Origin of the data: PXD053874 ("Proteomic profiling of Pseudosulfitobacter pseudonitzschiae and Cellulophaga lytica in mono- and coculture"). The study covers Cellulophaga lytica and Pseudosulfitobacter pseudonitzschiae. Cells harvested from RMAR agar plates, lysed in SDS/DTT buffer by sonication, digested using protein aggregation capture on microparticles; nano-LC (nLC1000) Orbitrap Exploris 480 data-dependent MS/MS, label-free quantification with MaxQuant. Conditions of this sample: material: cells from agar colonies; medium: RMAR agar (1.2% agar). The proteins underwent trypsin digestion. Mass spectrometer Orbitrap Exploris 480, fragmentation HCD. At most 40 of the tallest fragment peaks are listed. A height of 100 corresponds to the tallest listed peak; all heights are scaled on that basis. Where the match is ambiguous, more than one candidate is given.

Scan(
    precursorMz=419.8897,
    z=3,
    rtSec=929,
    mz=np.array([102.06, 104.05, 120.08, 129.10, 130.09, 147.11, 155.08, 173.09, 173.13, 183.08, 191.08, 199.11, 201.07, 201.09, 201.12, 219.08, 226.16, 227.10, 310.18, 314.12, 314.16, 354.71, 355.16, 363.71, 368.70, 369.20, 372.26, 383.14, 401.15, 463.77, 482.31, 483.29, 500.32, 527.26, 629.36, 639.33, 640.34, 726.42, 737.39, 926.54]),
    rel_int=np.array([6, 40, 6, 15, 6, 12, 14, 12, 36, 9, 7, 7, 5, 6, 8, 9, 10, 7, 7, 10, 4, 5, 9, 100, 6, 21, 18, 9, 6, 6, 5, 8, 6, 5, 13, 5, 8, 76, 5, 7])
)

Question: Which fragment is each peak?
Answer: 102.06 = a1, 104.05 = immonium M, 129.10 = y1-H2O, 130.09 = y1-NH3, 147.11 = y1, 173.09 = a2, 173.13 = int SL-CO, 183.08 = b2-H2O, 191.08 = int MS-CO, 199.11 = int PE-CO, 201.09 = b2, 201.12 = int SL, 219.08 = int MS, 226.16 = int PK, 227.10 = int PE, 314.12 = b3-H2O, 354.71 = y6-H2O^2+, 363.71 = y6^2+, 372.26 = y3, 401.15 = b4-H2O, 463.77 = y8^2+, 482.31 = y4-H2O, 483.29 = y4-NH3, 500.32 = y4, 629.36 = y5, 726.42 = y6, 926.54 = y8

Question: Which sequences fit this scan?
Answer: EAMSLPEQPKK [99%]

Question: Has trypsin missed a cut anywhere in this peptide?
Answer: 1 (after K10).

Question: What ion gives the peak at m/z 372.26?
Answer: The ion observed at m/z 372.26 is y3. It represents the last 3 residues (PKK), charge 1+.

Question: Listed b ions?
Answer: b2.